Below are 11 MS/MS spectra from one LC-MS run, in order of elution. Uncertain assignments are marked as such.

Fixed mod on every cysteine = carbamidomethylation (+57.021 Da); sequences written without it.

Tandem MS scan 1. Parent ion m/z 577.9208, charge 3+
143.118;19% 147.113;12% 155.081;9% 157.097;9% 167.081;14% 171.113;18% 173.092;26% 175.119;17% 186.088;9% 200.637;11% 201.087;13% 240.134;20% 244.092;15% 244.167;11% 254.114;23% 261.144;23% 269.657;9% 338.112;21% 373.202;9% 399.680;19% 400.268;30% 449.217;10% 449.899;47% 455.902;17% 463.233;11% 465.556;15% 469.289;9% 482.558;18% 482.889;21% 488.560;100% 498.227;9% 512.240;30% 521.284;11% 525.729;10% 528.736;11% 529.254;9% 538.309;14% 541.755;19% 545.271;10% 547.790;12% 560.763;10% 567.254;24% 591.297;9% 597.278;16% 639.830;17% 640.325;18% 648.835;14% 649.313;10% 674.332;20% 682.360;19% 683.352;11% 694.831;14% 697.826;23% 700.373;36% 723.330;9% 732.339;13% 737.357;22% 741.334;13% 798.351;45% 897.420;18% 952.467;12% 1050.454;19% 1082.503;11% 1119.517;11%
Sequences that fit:
- VAS[Phospho]PSQGQVGSSS[Phospho]PKR - 95%
Modifications: phosphorylation on S3 and phosphorylation on S13 | Formula: C64H112N22O30P2 | From protein: Plakophilin-4 (Pkp4, Q68FH0) | Order taken from the database: V1-A2, P4-Q6, G7-Q8, S11-S13, P14-K15
Fragment ions:
mz,ion
798.351,y7
700.373,y7-H3PO4
400.268,y3
697.826,y13^2
737.357,b8-H3PO4
338.112,b3
240.134,b3-H3PO4
399.680,y7^2
541.755,y10^2
143.118,a2
897.420,y8
171.113,b2
175.119,y1
465.556,y13^3
648.835,y13-H3PO4^2
741.334,y6
732.339,y14-H3PO4^2
200.637,y3^2
1082.503,y10
449.217,y8^2
469.289,y4-H3PO4

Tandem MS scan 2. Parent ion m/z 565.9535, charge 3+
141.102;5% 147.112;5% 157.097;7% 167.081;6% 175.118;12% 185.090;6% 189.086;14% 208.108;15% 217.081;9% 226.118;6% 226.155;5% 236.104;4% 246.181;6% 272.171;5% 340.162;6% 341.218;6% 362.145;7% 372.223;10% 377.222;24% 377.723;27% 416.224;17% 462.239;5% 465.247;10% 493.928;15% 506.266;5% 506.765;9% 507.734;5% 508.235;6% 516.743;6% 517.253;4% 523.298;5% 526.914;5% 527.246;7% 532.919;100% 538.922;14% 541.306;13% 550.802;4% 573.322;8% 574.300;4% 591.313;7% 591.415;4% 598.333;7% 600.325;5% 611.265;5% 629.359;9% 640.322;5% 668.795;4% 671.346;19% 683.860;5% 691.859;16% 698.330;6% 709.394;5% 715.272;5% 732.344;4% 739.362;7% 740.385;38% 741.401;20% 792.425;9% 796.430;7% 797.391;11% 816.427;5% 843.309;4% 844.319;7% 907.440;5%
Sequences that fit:
- SEPPESEAKPAPTEVK - 90%
Modifications: none | Formula: C73H118N18O28 | From protein: Neural cell adhesion molecule 1 (Ncam1, P13595) | Order taken from the database: S1-E2, P4-A11, P12-E14
Fragment ions:
mz,ion
740.385,y14^2
691.859,y13^2
493.928,y14^3
189.086,a2
217.081,b2
573.322,y5
246.181,y2
147.112,y1
Likely also present: TTHYGSLPQK, 2+, precursor 566.29. Ions: b3 340.162, y3 372.223, y6 629.359, y7 792.425

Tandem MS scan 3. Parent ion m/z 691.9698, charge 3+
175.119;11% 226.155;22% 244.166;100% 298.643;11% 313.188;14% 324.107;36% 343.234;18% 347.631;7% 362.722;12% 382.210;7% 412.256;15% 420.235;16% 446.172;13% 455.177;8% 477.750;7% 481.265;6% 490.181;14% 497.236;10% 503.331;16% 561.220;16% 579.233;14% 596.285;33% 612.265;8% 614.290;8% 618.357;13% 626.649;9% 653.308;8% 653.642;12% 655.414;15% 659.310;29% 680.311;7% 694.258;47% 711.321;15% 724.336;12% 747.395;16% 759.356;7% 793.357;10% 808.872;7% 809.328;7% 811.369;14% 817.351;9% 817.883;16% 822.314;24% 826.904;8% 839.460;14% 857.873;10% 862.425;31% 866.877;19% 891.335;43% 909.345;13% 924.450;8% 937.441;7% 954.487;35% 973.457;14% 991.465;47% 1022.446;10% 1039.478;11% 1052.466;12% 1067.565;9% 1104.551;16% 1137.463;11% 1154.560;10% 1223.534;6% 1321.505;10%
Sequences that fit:
- RS[Phospho]PSADQSLDDS[Phospho]PSKVPK - 98%
Modifications: phosphorylation on S2 and phosphorylation on S12 | Formula: C79H134N24O37P2 | From protein: Potassium voltage-gated channel subfamily KQT member 2 (Kcnq2, Q9Z351) | Order taken from the database: R1-S2, P3-A5, D11-S12, P13-K15, P17-K18
Fragment ions:
mz,ion
244.166,y2
694.258,b6
891.335,b8-H2O
324.107,b2
954.487,y9-H3PO4
596.285,b6-H3PO4
659.310,parent-H3PO4^3
822.314,b7
226.155,y2-H2O
866.877,b16-H3PO4^2
343.234,y3
420.235,y8-H3PO4^2
561.220,b5-H2O
412.256,int. PSKV
655.414,y6
839.460,y8-H3PO4
313.188,int. PSK
579.233,b5
490.181,b4-H2O
811.369,b8-H3PO4
446.172,b8-H2O^2
909.345,b8
1052.466,y9
724.336,b7-H3PO4
362.722,y7-H3PO4^2
1137.463,b10
1039.478,b10-H3PO4
298.643,b6-H3PO4^2
1321.505,b12-H3PO4
817.351,b15-H3PO4^2
1067.565,y10-H3PO4
924.450,b9-H3PO4
455.177,b8^2
826.904,y16-H3PO4^2
477.750,y9-H3PO4^2
347.631,b6^2
937.441,y8

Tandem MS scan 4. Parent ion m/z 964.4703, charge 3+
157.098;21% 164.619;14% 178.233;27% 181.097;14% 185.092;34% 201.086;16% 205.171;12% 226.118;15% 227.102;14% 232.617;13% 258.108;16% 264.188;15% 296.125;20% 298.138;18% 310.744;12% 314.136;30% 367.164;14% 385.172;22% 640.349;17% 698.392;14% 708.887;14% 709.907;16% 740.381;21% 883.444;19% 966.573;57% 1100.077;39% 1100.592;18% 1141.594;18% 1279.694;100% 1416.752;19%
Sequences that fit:
- SPEAQT[Phospho]PVQEEAKHPTDIRPPEQVK - 90%
Modifications: phosphorylation on T6 | Formula: C121H196N35O45P | From protein: Neurofilament heavy polypeptide (Nefh, P19246) | Order taken from the database: S1-P2, Q5-K13, P15-D17, I18-K25
Fragment ions:
mz,ion
1279.694,y11
966.573,y8
185.092,b2
314.136,b3
385.172,b4
157.098,a2
296.125,b3-H2O
1416.752,y12
298.138,int. PEA
640.349,y11^2
258.108,int. QE
201.086,int. EA
708.887,y12^2
227.102,int. PE
367.164,b4-H2O

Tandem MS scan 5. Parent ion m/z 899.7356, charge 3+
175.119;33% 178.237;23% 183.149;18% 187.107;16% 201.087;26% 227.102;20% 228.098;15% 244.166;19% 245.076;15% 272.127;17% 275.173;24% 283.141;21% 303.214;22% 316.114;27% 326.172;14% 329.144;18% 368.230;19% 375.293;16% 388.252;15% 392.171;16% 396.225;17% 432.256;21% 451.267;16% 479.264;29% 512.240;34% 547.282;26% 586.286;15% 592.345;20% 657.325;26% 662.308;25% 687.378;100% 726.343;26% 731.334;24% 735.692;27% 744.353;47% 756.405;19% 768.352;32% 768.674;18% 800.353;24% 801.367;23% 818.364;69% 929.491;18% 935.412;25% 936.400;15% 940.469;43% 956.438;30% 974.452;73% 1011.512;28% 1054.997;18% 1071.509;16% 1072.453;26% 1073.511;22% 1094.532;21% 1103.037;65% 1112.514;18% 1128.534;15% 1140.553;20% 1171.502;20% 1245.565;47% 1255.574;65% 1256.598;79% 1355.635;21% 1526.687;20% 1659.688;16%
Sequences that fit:
- KEEQAASPVAEDVGDVGVSS[Phospho]DDEKR - 95%
Modifications: phosphorylation on S20 | Formula: C106H174N31O49P | From protein: Phosphatidate phosphatase LPIN2 (Lpin2, Q99PI5) | Order taken from the database: K1-A5, P8-V9, V13-D15, V16-S20
Fragment ions:
mz,ion
974.452,y9-H3PO4
818.364,y7-H3PO4
1255.574,b12
1245.565,y12-H3PO4
744.353,b7
940.469,b9
175.119,y1
1011.512,b10
316.114,int. AED
657.325,b6
547.282,y4
726.343,b7-H2O
662.308,y5
731.334,y6-H3PO4
303.214,y2
1073.511,y10-H3PO4
432.256,y3
1140.553,b11
1171.502,y10
1526.687,b15
329.144,int. EQA
586.286,b5

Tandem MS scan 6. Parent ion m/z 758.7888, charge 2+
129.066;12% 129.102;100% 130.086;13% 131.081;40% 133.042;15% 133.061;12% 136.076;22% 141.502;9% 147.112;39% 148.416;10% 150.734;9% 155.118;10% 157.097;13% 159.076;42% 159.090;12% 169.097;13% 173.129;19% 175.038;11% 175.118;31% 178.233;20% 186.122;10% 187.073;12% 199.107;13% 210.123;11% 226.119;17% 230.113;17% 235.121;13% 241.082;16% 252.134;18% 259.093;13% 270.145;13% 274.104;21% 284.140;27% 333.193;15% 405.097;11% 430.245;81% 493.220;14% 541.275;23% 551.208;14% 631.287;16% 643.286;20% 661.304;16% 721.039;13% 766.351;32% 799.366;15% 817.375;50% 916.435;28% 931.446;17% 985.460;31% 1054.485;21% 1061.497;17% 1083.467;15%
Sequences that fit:
- SADCS[Phospho]VEEEPWK - 99%
Modifications: phosphorylation on S5 | Formula: C60H90N15O27PS | From protein: Excitatory amino acid transporter 2 (Slc1a2, P43006) | Order taken from the database: S1-A2, C4-S5
Fragment ions:
mz,ion
129.102,y1-H2O
430.245,y3
817.375,y6
159.076,b2
131.081,a2
147.112,y1
985.460,y8-H3PO4
916.435,y7
541.275,y4-H2O
274.104,b3
799.366,y6-H2O
133.042,imm(C(cam))
333.193,y2
130.086,y1-NH3
159.090,imm(W)

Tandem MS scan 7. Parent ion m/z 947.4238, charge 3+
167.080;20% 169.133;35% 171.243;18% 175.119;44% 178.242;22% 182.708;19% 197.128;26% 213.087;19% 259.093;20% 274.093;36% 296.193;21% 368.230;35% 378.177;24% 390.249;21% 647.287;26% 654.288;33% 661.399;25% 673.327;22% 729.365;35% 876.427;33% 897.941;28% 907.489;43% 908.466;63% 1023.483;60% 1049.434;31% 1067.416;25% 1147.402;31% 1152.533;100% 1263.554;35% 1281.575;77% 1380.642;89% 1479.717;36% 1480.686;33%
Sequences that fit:
- KGS[Phospho]ISSTQDT[Phospho]PVVVEEDCSLASSKR - 15%
- KGS[Phospho]ISS[Phospho]TQDTPVVVEEDCSLASSKR - 15%
- KGS[Phospho]IS[Phospho]STQDTPVVVEEDCSLASSKR - 10%
- KGSISS[Phospho]TQDT[Phospho]PVVVEEDCSLASSKR - 10%
The peaks do not settle the modification site.
Fragment ions for the first candidate:
mz,ion
1152.533,y10
1380.642,y12
1281.575,y11
908.466,y8
1023.483,y9
175.119,y1
1479.717,y13
368.230,b4-H3PO4
169.133,int. PV-CO
1263.554,b12-H3PO4
1147.402,b10-H2O
197.128,int. PV
661.399,y6
390.249,y3
259.093,int. EE

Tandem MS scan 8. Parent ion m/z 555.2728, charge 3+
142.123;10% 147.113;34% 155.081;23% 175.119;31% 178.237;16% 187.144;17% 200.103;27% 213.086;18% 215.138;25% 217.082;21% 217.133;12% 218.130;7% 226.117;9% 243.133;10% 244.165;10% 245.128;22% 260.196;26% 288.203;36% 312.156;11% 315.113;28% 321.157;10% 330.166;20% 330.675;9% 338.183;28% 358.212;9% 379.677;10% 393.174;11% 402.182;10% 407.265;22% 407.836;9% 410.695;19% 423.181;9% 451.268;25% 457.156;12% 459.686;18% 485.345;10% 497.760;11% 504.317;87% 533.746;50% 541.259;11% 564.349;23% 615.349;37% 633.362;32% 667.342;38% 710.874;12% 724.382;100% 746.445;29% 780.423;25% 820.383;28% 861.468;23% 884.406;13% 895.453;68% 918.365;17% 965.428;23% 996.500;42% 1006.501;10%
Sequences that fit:
- KKYS[Phospho]DTDIEPFLK - 90%
- KKYSDT[Phospho]DIEPFLK - 5%
The peaks do not settle the modification site.
Modifications: phosphorylation on S4 | Formula: C73H115N16O26P | From protein: Cytoskeleton-associated protein 5 (Ckap5, A2AGT5) | Order taken from the database: K1-T6
Fragment ions for the first candidate:
mz,ion
504.317,y4
615.349,y5-H2O
147.113,y1
633.362,y5
746.445,y6
820.383,b7-H3PO4
260.196,y2
861.468,y7
407.265,y3
330.166,int. TDI
410.695,b7-H3PO4^2
459.686,b7^2
918.365,b7
312.156,int. TDI-H2O
358.212,int. PFL

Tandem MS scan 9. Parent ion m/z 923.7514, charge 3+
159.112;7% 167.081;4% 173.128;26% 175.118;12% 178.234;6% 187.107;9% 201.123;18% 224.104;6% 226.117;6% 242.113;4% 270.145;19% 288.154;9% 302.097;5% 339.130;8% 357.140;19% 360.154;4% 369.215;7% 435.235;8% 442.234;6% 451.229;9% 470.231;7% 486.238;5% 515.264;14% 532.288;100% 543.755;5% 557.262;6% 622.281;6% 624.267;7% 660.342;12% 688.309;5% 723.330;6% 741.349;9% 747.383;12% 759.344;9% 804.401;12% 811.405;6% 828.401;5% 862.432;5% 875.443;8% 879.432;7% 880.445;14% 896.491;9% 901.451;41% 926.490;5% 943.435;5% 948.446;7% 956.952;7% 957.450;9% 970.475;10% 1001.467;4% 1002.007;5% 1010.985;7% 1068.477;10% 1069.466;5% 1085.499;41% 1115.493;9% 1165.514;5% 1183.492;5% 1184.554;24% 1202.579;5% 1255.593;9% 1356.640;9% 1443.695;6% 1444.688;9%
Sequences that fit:
- TVSVEGDAPGSDLSTAVDS[Phospho]PGSQPPYR - 99%
Modifications: phosphorylation on S19 | Formula: C113H178N31O48P | From protein: IQ motif and Sec7 domain 2 (Iqsec2, A0A9L6KDT1) | Order taken from the database: T1-V2, V4-D7, P9-D12, L13-V17, D18-S19, P25-Y26
Fragment ions:
mz,ion
532.288,y4
1085.499,y10-H3PO4
901.451,y8
173.128,a2
1184.554,y11-H3PO4
357.140,int. PGSD
270.145,b3-H2O
201.123,b2
515.264,y4-NH3
660.342,y5
175.118,y1
747.383,y6
804.401,y7
970.475,y9-H3PO4
187.107,int. VS
1115.493,b12
957.450,y19-H3PO4^2 iso1
759.344,b8
1356.640,y13-H3PO4
1255.593,y12-H3PO4
451.229,y8^2
1444.688,y14-H3PO4 iso1
288.154,b3
741.349,b8-H2O
435.235,y3
369.215,b4-H2O
159.112,int. VS-CO
956.952,y19-H3PO4^2
1443.695,y14-H3PO4
224.104,int. PGS-H2O
226.117,int. QP
688.309,b7
486.238,int. QPPY
302.097,int. EGD
1183.492,y10
242.113,int. PGS

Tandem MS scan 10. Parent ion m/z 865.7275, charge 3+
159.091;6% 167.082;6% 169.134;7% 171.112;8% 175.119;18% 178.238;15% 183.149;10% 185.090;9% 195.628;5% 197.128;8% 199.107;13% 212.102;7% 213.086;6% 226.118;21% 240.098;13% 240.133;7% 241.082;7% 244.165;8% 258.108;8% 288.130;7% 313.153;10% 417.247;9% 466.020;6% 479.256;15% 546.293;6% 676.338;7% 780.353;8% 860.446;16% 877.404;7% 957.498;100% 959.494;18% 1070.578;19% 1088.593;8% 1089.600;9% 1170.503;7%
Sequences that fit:
- EQPQSSSGES[Phospho]WELLPGKEELER - 25%
- EQPQSS[Phospho]SGESWELLPGKEELER - 25%
- EQPQS[Phospho]SSGESWELLPGKEELER - 20%
- EQPQSSS[Phospho]GESWELLPGKEELER - 20%
The peaks do not settle the modification site.
From protein: E3 ubiquitin-protein ligase Praja-1 (Pja1, O55176)
Fragment ions for the first candidate:
mz,ion
957.498,y8
226.118,int. QP
1070.578,y9
175.119,y1
860.446,y7
479.256,y8^2
240.098,b2-H2O
313.153,int. PQS
417.247,y3
258.108,b2
241.082,b2-NH3
546.293,y4
159.091,imm(W)

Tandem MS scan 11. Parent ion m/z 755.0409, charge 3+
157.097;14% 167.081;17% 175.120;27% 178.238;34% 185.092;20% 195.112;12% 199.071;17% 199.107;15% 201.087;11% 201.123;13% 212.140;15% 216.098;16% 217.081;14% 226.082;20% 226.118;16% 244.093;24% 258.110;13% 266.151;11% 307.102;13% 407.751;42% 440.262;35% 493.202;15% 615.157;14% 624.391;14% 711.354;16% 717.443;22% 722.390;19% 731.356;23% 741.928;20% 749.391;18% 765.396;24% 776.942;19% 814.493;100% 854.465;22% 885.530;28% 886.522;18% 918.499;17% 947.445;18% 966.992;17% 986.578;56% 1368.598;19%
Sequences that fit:
- ENSPSVS[Phospho]PTANITAPFGLKPR - 55%
- ENSPS[Phospho]VSPTANITAPFGLKPR - 25%
- ENS[Phospho]PSVSPTANITAPFGLKPR - 10%
The peaks do not settle the modification site.
From protein: Leucine-rich repeat and calponin homology domain-containing protein 1 (Lrch1, P62046)
Fragment ions for the first candidate:
mz,ion
814.493,y7
986.578,y9
407.751,y7^2
885.530,y8
175.120,y1
244.093,b2
717.443,y6
741.928,y14^2
185.092,int. SP
226.082,b2-H2O
722.390,parent-H3PO4^3
167.081,int. SP-H2O
966.992,y18^2
216.098,a2
199.107,int. PT
157.097,int. SP-CO

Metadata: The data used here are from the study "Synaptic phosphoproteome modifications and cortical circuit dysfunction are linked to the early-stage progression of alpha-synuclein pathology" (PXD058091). The material is from Mus musculus. Cortex homogenized in ammonium bicarbonate with inhibitors, acetone precipitated, reduced/alkylated (iodoethanol), barocycler trypsin digestion, C18 desalting, PolyMAC phosphopeptide enrichment; nanoLC C18 160-min gradient, Orbitrap Fusion Lumos DDA HCD. Sample details: strain: C57; material: sensorimotor cortex homogenate; treatment: alpha-synuclein preformed fibrils; time: 3 months post-injection; extract: phosphopeptide enrichment (PolyMAC). enzyme=trypsin. Acquisition details: instrument Orbitrap Fusion Lumos, fragmentation HCD.